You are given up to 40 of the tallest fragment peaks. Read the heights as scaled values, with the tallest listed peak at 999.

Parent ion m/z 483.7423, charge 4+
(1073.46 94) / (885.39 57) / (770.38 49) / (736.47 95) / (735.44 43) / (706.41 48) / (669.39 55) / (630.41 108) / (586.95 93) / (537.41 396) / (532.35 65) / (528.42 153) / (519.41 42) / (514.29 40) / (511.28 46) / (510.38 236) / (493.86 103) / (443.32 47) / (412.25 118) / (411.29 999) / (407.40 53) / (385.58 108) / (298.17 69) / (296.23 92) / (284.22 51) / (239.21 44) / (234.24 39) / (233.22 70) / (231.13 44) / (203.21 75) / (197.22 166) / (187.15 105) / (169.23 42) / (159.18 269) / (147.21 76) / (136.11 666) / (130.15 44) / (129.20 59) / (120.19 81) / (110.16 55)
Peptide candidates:
- [Delta:H(2)C(2)]-LGVDVYSVSTDTHFTHK [0.90]
Mods: an acetaldehyde adduct on the N-terminus; Calculated mass: 1930.9425 Da; Precursor error: -1.2 ppm; Backbone bonds with an ion: 14 of 16; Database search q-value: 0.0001; Measured neutral mass: 1930.940 Da
Fragment assignments: 411.29 -> b4 | 136.11 -> Imm-Y | 537.41 -> y9^2 | 510.38 -> b5 | 197.22 -> b2 | 528.42 -> y9-18^2 | 412.25 -> b4 iso1 | 630.41 -> y11^2 | 493.86 -> y8^2 | 1073.46 -> y9 | 586.95 -> y10^2 | 296.23 -> b3 | 120.19 -> Imm-F | 147.21 -> y1 | 532.35 -> y4 | 129.20 -> y1-18 | 885.39 -> y7 | 669.39 -> y5 | 110.16 -> Imm-H | 284.22 -> y2 | 770.38 -> y6 | 443.32 -> y7^2 | 511.28 -> b5 iso1 | 169.23 -> a2 | 514.29 -> y4-18

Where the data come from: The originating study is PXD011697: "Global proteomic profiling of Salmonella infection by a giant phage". Sample from Salmonella phage SPN3US. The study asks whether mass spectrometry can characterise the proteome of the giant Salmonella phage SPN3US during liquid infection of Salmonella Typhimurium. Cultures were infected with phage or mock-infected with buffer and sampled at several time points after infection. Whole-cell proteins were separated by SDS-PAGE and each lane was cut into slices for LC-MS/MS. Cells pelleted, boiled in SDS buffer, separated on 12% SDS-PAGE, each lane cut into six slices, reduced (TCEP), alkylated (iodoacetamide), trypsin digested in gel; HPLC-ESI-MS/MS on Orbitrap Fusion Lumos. Sample conditions: material: cells; medium: M9CA medium with glucose. For digestion, trypsin was used. Instrument used: Orbitrap Fusion Lumos. MS2 resolution: low (0.5 m/z tolerance).